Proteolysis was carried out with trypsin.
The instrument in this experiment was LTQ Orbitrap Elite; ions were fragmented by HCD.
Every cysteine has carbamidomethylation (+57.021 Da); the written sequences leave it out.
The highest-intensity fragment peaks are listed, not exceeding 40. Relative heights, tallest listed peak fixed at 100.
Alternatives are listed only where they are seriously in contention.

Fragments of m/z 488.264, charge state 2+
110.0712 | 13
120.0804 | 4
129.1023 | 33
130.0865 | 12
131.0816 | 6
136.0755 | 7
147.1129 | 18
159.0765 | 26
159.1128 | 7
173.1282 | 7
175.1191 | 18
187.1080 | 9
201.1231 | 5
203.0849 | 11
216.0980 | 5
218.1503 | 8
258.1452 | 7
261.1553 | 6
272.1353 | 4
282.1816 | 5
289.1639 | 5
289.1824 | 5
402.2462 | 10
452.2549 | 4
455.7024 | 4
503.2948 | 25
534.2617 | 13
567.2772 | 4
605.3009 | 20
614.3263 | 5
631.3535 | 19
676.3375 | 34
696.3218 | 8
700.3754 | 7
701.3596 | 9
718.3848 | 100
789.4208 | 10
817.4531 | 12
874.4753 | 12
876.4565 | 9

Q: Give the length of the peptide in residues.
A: Length: 9 residues.

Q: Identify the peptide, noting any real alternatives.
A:
1. TGVSQTLNR - confident, 99%

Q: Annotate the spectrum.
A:
- y6, 718.3848
- b2, 159.0765
- y4, 503.2948
- y5, 631.3535
- y1, 175.1191
- y8, 874.4753
- y7, 817.4531
- y3, 402.2462
- y6-NH3, 701.3596
- internal VS, 187.1080
- b3, 258.1452
- internal VS-CO, 159.1128
- y6-H2O, 700.3754
- a2, 131.0816
- y2, 289.1639
- internal SQ, 216.0980
- y5-NH3, 614.3263
- y2-NH3, 272.1353

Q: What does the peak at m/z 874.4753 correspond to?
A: The annotation at m/z 874.4753 is y8, which stands for the last 8 residues (GVSQTLNR), charge 1+.

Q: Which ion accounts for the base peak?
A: At m/z 718.3848: y6, corresponding to the last 6 residues (SQTLNR), charge 1+.